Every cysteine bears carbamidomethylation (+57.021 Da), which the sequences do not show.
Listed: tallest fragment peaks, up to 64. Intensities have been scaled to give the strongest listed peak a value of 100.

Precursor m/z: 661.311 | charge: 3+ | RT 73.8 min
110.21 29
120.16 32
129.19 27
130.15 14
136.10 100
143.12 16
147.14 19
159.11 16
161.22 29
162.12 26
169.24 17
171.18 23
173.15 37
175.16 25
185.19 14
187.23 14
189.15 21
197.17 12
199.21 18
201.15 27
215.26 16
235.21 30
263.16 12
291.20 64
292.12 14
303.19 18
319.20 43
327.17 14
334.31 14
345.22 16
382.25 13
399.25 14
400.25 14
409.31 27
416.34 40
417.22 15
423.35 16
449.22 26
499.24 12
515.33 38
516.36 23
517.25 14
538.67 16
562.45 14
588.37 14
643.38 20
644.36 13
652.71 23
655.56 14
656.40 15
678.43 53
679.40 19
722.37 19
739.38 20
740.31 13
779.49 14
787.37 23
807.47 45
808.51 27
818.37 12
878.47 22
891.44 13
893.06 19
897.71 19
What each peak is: 175.16 = y1; 303.19 = y2; 416.34 = y3; 515.33 = y4; 678.43 = y5; 807.47 = y6; 878.47 = y7; 897.71 = y14^2; 189.15 = b2; 588.37 = b10^2; 652.71 = b11^2; 399.25 = y3-17; 655.56 = p-18^3; 110.21 = Imm-H; 136.10 = Imm-Y; 159.11 = Imm-W; 417.22 = y3 isotope; 679.40 = y5 isotope; 808.51 = y6 isotope
Peptide call: TSPTHWYCAAEYVLQR - high, 99%
Molecular formula: C89H128N24O26S | Share of listed intensity explained: 38% | Bonds covered: 8 of 15 | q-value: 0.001

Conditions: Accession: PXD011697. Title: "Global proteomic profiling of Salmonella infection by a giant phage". Sample conditions: organism: Salmonella enterica serovar Typhimurium; material: cells; medium: M9CA medium with glucose. Peptides were produced with trypsin as the protease. The instrument in this experiment was Orbitrap Fusion Lumos. Expect fragment mass errors of up to 0.5 m/z.